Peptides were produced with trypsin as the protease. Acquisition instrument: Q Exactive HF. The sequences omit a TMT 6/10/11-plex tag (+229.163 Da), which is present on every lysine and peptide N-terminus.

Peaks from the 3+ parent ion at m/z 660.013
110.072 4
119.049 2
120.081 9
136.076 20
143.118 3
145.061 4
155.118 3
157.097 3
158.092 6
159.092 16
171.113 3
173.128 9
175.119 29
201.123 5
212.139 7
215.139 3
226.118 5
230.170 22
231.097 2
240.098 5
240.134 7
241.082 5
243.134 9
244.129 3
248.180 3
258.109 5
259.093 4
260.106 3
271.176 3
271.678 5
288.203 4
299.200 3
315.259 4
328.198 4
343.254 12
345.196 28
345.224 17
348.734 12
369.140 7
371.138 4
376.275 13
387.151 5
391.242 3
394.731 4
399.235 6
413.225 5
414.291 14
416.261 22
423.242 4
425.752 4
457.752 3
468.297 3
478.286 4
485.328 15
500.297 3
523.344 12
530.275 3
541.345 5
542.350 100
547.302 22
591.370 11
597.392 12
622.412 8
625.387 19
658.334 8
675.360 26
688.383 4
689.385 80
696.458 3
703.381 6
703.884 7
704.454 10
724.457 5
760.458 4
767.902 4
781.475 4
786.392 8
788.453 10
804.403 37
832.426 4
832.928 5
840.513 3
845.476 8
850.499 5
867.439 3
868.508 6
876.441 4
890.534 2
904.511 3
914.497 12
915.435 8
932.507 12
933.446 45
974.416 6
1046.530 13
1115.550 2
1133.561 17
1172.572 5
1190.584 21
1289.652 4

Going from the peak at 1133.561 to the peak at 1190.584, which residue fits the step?
The gap amounts to 57.023; the matching residue is glycine (G) at residue mass 57.021.

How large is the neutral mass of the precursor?
1977.017 Da, obtained as 3 × (m/z − 1.00728).

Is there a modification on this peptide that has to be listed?
Affirmative: oxidation on M5.

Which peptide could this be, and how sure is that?
1. LAAGM(ox)VGSLEEQMAGLR	99%

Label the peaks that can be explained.
int. GL-CO at 143.118, int. GS at 145.061, int. VG at 157.097, y_1-NH3 at 158.092, int. GL at 171.113, int. SL-CO at 173.128, y_1 at 175.119, int. SL at 201.123, int. LE-CO at 215.139, int. VGS-H2O at 226.118, whole tag at 230.170, int. EE-CO at 231.097, int. EQ-H2O at 240.098, int. EE-H2O at 241.082, int. LE at 243.134, int. VGS at 244.129, int. EQ at 258.109, int. EE at 259.093, int. QM at 260.106, y_2-NH3 at 271.176, y_2 at 288.203, a_1 at 315.259, y_3-NH3 at 328.198, b_1 at 343.254, y_3 at 345.224, int. EEQ-H2O at 369.140, int. EEQ at 387.151, y_4-NH3 at 399.235, b_2 at 414.291, y_4 at 416.261, b_3 at 485.328, y_5-NH3 at 530.275, b_4 at 542.350, y_5 at 547.302, b_5-CH4SO at 625.387, y_6-NH3 at 658.334, y_6 at 675.360, b_5 at 689.385, b_6-CH4SO at 724.457, a_6 at 760.458, b_7-CH4SO at 781.475, y_7-H2O at 786.392, b_6 at 788.453, y_7 at 804.403, b_7 at 845.476, b_8-CH4SO at 868.508, a_8 at 904.511, b_8-H2O at 914.497, y_8-H2O at 915.435, b_8 at 932.507, y_8 at 933.446, y_9 at 1046.530, y_10-H2O at 1115.550, y_10 at 1133.561, y_11-H2O at 1172.572, y_11 at 1190.584, y_12 at 1289.652

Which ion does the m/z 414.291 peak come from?
Ion: b_2. m/z: 414.291. Corresponds to the first 2 residues (LA), charge 1+.

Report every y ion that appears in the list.
y1, y2, y3, y4, y5, y6, y7, y8, y9, y10, y11 and y12.

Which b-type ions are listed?
b1, b2, b3, b4, b5, b6, b7 and b8.

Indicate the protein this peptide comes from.
Actinin alpha 3 (ACTN3, E7D103), residues 671 to 687.